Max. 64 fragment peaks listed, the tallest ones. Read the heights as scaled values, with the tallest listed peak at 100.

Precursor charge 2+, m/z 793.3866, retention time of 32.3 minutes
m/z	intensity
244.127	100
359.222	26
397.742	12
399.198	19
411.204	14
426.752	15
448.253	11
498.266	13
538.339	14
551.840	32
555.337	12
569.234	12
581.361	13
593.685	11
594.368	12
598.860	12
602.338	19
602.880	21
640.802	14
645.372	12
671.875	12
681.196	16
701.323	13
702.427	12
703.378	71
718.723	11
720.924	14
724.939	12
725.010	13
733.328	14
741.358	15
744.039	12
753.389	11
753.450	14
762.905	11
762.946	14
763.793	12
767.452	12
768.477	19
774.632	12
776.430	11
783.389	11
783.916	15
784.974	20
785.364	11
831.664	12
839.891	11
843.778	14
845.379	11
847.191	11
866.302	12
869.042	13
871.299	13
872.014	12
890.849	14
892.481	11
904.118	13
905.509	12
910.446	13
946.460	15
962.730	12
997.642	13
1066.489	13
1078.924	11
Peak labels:
mz,ion
244.127,y2
399.198,b5
498.266,b6
701.323,b8-NH3
1066.489,b12
Rank 1: NAAAAVYGGYAGYIPQ
Probability correct: 0.90
PTMs: none; Precursor error: +0.9 ppm; Explained intensity: 16%; Backbone bonds with an ion: 4 of 15; Protein's organism: Mus musculus; Observed mass: 1584.759 Da; Order not fixed by the main ion series: N1-A5, Y7-G12, Y13-I14, P15-Q16

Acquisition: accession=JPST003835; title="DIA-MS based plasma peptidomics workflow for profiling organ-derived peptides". The specimen is from Mus musculus. Sample conditions: material: pancreas; extract: endogenous peptide extract. These are peptides measured without any protease digest. The instrument used was timsTOF HT.